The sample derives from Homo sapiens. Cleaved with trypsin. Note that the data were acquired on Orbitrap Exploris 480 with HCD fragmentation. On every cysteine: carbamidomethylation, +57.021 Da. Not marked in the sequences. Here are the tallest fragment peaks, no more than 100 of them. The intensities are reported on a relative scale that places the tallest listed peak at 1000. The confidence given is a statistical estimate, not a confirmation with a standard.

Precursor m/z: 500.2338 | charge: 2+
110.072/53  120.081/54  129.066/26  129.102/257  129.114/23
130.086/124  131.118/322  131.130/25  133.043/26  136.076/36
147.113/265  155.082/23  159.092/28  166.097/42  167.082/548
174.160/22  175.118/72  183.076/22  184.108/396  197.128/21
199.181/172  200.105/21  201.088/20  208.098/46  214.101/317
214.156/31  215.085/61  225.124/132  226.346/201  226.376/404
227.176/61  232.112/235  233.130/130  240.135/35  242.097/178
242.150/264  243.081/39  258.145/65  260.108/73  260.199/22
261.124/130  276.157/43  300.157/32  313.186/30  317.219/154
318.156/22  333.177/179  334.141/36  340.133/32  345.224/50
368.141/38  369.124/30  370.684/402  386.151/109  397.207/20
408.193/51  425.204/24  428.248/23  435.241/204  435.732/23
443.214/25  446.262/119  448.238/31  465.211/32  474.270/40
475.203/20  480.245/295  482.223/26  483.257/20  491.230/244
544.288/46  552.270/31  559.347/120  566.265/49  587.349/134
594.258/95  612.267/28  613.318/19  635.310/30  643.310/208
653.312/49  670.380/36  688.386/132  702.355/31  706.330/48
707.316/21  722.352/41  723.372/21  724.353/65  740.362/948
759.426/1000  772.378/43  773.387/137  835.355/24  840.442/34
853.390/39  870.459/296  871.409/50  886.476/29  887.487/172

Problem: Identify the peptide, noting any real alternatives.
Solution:
1. QMPYFGEK (99%)

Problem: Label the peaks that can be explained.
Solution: {"120.08": "immonium F", "129.10": "y1-H2O", "130.09": "y1-NH3", "136.08": "immonium Y", "147.11": "y1", "232.11": "a2", "242.10": "b2-H2O", "243.08": "b2-NH3", "258.15": "y2-H2O", "260.11": "b2", "276.16": "y2", "333.18": "y3", "334.14": "int. FGE", "340.13": "b3-NH3", "370.68": "y6++", "408.19": "int. PYF", "465.21": "int. PYFG", "480.25": "y4", "491.23": "p-H2O++", "594.26": "int. PYFGE", "643.31": "y5", "722.35": "y6-H2O", "740.36": "y6", "853.39": "y7-H2O", "871.41": "y7"}
Likely interfering peptide: LQAEIEGLK, charge 2, m/z 500.79; its peaks: b2 242.15, y2 260.20, b3 313.19, y3 317.22, y4 446.26, y5 559.35, y6 688.39, y7 759.43, y8 887.49